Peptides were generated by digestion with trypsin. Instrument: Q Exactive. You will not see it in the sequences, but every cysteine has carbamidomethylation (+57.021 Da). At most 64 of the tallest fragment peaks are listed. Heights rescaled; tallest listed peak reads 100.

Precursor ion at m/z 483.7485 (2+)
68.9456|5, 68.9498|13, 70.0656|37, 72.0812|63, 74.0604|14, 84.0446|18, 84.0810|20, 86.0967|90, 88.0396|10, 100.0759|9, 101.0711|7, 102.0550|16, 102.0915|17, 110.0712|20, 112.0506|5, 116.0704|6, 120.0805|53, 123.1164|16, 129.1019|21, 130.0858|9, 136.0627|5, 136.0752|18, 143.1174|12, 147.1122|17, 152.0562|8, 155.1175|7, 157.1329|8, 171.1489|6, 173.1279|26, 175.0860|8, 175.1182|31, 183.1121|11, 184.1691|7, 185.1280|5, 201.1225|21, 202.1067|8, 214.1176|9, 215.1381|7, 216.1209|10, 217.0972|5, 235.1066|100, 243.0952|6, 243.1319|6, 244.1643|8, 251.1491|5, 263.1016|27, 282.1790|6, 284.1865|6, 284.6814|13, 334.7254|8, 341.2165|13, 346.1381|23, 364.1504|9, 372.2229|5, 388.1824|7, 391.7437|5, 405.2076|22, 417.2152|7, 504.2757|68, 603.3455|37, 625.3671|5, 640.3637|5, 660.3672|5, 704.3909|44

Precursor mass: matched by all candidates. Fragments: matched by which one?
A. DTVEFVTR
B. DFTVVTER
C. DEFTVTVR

B
Matching b and y ions: 1 for A, 7 for B and 1 for C.

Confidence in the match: 99%
What each peak is:
| m/z | ion |
|---|---|
| 235.11 | a2 |
| 504.28 | y4 |
| 72.08 | immonium V |
| 120.08 | immonium F |
| 704.39 | y6 |
| 603.35 | y5 |
| 175.12 | y1 |
| 263.10 | b2 |
| 173.13 | int(TV-CO) |
| 346.14 | b3-H2O |
| 405.21 | y3 |
| 201.12 | int(TV) |
| 84.04 | immonium E-H2O |
| 102.06 | immonium E |
| 74.06 | immonium T |
| 183.11 | int(TV-H2O) |
| 88.04 | a1 |
| 364.15 | b3 |
| 388.18 | y3-NH3 |